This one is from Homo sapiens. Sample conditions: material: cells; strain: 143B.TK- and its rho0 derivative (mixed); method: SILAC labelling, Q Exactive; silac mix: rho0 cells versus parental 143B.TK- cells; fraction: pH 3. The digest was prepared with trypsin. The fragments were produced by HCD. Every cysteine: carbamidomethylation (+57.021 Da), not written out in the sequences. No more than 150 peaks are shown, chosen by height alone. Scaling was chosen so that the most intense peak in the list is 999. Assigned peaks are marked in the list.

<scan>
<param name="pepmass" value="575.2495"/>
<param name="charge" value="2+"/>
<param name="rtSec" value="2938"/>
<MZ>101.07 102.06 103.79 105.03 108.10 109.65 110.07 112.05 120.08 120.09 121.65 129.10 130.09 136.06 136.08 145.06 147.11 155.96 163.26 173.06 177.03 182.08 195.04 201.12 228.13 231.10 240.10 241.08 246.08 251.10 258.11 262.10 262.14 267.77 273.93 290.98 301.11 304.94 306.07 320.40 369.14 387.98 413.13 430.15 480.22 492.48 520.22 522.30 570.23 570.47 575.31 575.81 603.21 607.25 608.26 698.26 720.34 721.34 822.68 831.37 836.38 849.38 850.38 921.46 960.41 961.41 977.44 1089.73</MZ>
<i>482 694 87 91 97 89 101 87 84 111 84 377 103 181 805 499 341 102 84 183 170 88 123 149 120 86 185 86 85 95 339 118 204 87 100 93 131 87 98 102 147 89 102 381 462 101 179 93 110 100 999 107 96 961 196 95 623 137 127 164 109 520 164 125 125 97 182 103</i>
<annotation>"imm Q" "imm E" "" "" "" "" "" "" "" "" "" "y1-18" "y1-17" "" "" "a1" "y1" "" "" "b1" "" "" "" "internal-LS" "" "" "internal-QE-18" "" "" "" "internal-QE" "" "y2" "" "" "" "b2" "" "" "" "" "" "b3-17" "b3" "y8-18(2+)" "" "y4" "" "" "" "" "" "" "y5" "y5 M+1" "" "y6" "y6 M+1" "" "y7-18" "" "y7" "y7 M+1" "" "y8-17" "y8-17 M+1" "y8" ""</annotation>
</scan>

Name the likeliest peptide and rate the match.
(+43.01)-EQELSEEDK, high

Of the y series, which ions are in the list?
y1, y2, y4, y5, y6, y7 and y8.

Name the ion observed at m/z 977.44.
The peak at m/z 977.44 belongs to y8, i.e. the last 8 residues (QELSEEDK), charge 1+.

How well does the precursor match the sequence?
Calc. m/z 575.2489, error +1.0 ppm.

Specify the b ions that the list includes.
b1, b2 and b3.